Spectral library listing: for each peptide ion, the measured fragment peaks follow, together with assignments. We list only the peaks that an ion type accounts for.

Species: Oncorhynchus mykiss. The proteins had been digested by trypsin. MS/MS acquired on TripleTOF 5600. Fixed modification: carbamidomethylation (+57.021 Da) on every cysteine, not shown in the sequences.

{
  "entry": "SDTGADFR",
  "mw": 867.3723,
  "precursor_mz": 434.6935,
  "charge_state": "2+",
  "mass": [304.111,322.186,324.662,333.667,382.171,425.686,437.216,508.246,565.273,666.321,763.331],
  "int": [5,62,14,12,12,31,22,24,61,100,7],
  "assignment": ["b3","y2","y6-H2O++","y6++","y7-H2O++","p-H2O++","y3","y4","y5","y6","y7-H2O"]
}
Confidence in the match: very strong

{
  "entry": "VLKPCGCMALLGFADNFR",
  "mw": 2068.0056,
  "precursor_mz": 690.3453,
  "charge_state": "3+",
  "mass": [211.147,213.158,419.204,436.236,551.266,598.330,606.184,622.303,677.222,769.371,815.408,826.382,939.479,946.430,1017.460,1052.559,1123.578,1130.564],
  "int": [2,2,2,12,9,3,2,16,10,15,3,100,32,3,16,5,4,13],
  "assignment": ["b4-NH3++","b2","y3-NH3","y3","y4","b5","int PCGCM","y5","int PCGCMA","y6","b7","y7","y8","b8","b9","y9","y10","b10"]
}
Confidence in the match: very strong

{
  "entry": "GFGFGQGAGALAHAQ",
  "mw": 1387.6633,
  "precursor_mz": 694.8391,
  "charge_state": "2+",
  "mass": [205.099,209.104,218.114,243.107,262.122,322.188,355.173,381.192,409.184,426.211,539.298,576.259,577.235,610.331,667.356,704.311,738.397,795.411,906.439,923.481,963.462,980.492,1184.570],
  "int": [27,16,5,6,30,5,42,22,6,22,22,9,5,8,39,6,15,100,16,9,6,69,10],
  "assignment": ["b2","int AH","y2","int GQG","b3","int LAH","y3","a4","b4","y4","y5","b6-H2O","b6-NH3","y6","y7","b8-H2O","y8","y9","y10-NH3","y10","b11","y11","y13"]
}
Confidence in the match: very strong

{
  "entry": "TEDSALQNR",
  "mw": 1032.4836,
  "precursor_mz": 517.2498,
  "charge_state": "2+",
  "mass": [203.101,231.099,245.076,272.132,346.127,417.222,530.305,601.337,688.374,803.409,932.432],
  "int": [14,16,3,2,5,12,20,13,29,100,8],
  "assignment": ["a2","b2","int ED","y2-NH3","b3","y3","y4","y5","y6","y7","y8"]
}
Confidence in the match: very strong